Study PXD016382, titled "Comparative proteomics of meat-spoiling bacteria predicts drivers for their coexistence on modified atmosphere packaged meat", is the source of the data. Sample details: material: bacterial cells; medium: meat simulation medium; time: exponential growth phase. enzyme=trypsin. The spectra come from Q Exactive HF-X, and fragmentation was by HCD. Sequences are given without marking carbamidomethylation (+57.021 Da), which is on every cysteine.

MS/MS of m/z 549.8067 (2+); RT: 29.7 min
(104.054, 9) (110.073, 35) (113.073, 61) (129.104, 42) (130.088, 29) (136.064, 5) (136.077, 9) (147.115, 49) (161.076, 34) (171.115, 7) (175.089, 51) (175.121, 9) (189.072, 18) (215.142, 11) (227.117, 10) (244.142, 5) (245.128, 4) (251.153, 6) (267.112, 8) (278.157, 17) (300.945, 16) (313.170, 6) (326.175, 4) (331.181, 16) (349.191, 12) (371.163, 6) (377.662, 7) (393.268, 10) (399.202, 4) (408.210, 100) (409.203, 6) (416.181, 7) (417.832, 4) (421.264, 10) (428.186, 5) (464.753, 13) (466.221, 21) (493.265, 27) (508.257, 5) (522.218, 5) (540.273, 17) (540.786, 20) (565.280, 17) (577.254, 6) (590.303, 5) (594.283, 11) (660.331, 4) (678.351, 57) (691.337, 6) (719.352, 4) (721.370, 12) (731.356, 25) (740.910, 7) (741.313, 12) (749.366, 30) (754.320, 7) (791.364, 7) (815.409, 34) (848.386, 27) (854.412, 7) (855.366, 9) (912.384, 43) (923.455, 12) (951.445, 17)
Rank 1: LGIHESTVSR, 98%
Calculated monoisotopic mass: 1097.5829 Da | Precursor mass error: +14.5 ppm | Backbone bonds with an ion: 5 of 9 | Precursor neutral mass: 1097.599 Da
Explained peaks: 408.210: y7(2+), 678.351: y6, 110.073: imm H, 815.409: y7, 493.265: y9(2+), 464.753: y8(2+), 421.264: b4, 393.268: a4, 175.121: y1, 171.115: b2, 244.142: y2-H2O, 245.128: y2-NH3, 399.202: y7-H2O(2+)
Probable co-eluting peptide: GMGNM(+15.99)QGMMK [z=2] - 147.115: y1, 189.072: b2, 278.157: y2, 466.221: y4, 594.283: y5, 855.366: y7, 912.384: y8